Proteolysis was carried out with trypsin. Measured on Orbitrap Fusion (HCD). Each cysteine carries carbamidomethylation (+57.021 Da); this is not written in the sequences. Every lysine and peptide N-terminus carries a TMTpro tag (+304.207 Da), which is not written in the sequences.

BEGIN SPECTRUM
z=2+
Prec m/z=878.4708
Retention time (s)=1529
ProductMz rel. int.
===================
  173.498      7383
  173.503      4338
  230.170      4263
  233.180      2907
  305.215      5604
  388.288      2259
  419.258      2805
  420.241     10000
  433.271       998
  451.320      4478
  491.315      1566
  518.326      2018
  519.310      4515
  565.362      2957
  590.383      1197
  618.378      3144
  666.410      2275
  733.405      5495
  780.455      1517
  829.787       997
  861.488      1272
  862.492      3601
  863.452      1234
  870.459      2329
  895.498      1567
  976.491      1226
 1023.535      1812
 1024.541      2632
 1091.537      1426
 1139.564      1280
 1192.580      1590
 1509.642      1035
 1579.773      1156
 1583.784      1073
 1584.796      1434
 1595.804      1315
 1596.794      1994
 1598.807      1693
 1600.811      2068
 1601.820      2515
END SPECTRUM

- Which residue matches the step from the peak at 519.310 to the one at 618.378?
  The gap amounts to 99.068; the matching residue is valine (V) at residue mass 99.068.

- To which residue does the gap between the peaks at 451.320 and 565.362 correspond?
  The step is 114.042; asparagine (N) has residue mass 114.043 and matches it.

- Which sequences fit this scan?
  DVVDENNTNK
Assignment confidence: very high

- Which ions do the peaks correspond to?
  305.215,intact tag
420.241,b1
451.320,y1
491.315,a2
519.310,b2
565.362,y2
590.383,a3
618.378,b3
666.410,y3
733.405,b4
780.455,y4
976.491,b6
1023.535,y6

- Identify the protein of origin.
  Neurofibromin (Nf1, P97526), residues 287 to 296.

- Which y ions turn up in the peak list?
  y1, y2, y3, y4 and y6.

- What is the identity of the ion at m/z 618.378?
  m/z 618.378 is assigned as b3, that is, the first 3 residues (DVV), charge 1+.

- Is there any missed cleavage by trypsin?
  None.